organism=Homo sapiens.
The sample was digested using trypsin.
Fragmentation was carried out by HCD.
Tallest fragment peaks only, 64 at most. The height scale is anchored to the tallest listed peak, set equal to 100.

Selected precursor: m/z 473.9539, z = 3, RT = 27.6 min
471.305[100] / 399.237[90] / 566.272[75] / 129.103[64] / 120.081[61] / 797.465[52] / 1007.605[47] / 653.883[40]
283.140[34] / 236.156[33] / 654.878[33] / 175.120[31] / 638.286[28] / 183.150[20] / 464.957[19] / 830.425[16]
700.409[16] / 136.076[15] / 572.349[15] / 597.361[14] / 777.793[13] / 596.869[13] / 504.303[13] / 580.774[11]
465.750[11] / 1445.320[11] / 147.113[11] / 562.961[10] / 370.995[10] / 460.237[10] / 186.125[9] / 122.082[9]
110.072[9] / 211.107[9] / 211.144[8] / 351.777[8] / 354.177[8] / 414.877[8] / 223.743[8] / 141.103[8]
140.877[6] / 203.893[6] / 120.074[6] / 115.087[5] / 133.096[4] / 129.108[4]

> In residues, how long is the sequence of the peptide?
Length: 14 residues.

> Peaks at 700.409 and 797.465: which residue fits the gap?
Peak-to-peak difference 97.056; matches proline (P), residue mass 97.053.

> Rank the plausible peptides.
INGKPLPGATPAKR
Reliability: very strong

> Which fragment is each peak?
175.120 y1
471.305 y4
236.156 y4++
572.349 y5
700.409 y7
797.465 y8
399.237 y8++
1007.605 y10
504.303 y10++
596.869 y12++
653.883 y13++
211.107 b2-NH3
183.150 PL-CO internal
186.125 GK internal
211.144 PL internal

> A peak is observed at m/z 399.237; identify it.
You are looking at y8++ at m/z 399.237, which corresponds to the last 8 residues (PGATPAKR), charge 2+.